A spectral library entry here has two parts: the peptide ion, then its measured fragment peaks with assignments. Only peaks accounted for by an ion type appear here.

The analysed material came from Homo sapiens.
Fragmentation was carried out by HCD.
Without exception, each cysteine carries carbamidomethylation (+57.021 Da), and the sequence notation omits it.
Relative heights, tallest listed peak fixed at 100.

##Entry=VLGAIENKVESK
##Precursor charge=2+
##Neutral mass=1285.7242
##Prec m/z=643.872
[129.103, 25%] = y1-H2O;
[130.087, 8%] = y1-NH3;
[147.114, 27%] = y1;
[185.166, 78%] = a2;
[213.161, 28%] = b2;
[234.146, 40%] = y2;
[242.151, 10%] = int LGA;
[270.183, 44%] = b3;
[313.225, 21%] = a4;
[341.221, 22%] = b4;
[345.180, 6%] = y3-H2O;
[355.237, 5%] = int LGAI;
[363.188, 8%] = y3;
[471.261, 7%] = int ENKV;
[509.287, 9%] = y9++;
[537.795, 65%] = y10++;
[594.341, 41%] = y11++;
[704.398, 21%] = y6;
[833.441, 47%] = y7;
[946.528, 28%] = y8;
[1017.563, 8%] = y9;
[1053.606, 6%] = b10;
[1074.583, 100%] = y10
Probability correct: 0.99

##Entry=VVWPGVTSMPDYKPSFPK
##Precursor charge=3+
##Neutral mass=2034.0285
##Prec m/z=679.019
[129.103, 21%] = y1-H2O;
[147.113, 8%] = y1;
[155.082, 15%] = int PG;
[159.092, 100%] = imm. W;
[171.149, 24%] = a2;
[199.144, 11%] = b2;
[226.155, 8%] = y2-H2O;
[244.166, 19%] = y2;
[254.150, 13%] = int PGV;
[355.199, 6%] = int PGVT;
[433.742, 8%] = y7++;
[442.232, 6%] = int PGVTS;
[539.782, 9%] = y9++;
[540.282, 11%] = y9++ 13C;
[550.947, 14%] = y15+++;
[573.271, 9%] = int PGVTSM;
[575.321, 31%] = y5;
[612.974, 6%] = y16+++;
[699.345, 11%] = y12++;
[703.418, 6%] = y6;
[777.392, 24%] = y14++;
[825.912, 31%] = y15++;
[826.416, 42%] = y15++ 13C;
[866.475, 11%] = y7;
[918.959, 6%] = y16++;
[919.463, 8%] = y16++ 13C;
[1078.555, 43%] = y9;
[1209.607, 7%] = y10
Probability correct: 0.99

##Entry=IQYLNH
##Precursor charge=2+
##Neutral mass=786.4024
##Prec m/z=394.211
[110.072, 61%] = imm. H;
[136.076, 51%] = imm. Y;
[156.077, 100%] = y1;
[225.124, 20%] = b2-NH3;
[242.151, 39%] = b2;
[252.110, 29%] = y2-H2O;
[253.093, 49%] = y2-NH3;
[270.121, 90%] = y2;
[383.205, 29%] = y3;
[546.271, 75%] = y4;
[657.304, 53%] = y5-NH3
Probability correct: 0.95

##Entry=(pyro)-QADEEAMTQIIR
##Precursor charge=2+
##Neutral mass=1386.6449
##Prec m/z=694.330
[175.119, 34%] = y1;
[227.064, 4%] = int DE-H2O;
[241.082, 5%] = int EE-H2O;
[245.077, 51%] = int DE;
[259.094, 20%] = int EE;
[288.203, 35%] = y2;
[298.102, 27%] = b3;
[312.120, 6%] = int EEA-H2O;
[330.130, 6%] = int EEA;
[356.109, 19%] = int DEE-H2O;
[374.120, 23%] = int DEE;
[399.152, 4%] = a4;
[401.288, 17%] = y3;
[409.134, 8%] = b4-H2O;
[427.146, 38%] = b4;
[529.349, 22%] = y4;
[538.178, 15%] = b5-H2O;
[556.186, 26%] = b5;
[609.214, 7%] = b6-H2O;
[627.225, 33%] = b6;
[630.393, 98%] = y5;
[761.434, 81%] = y6;
[832.468, 100%] = y7;
[961.511, 40%] = y8
Probability correct: 0.99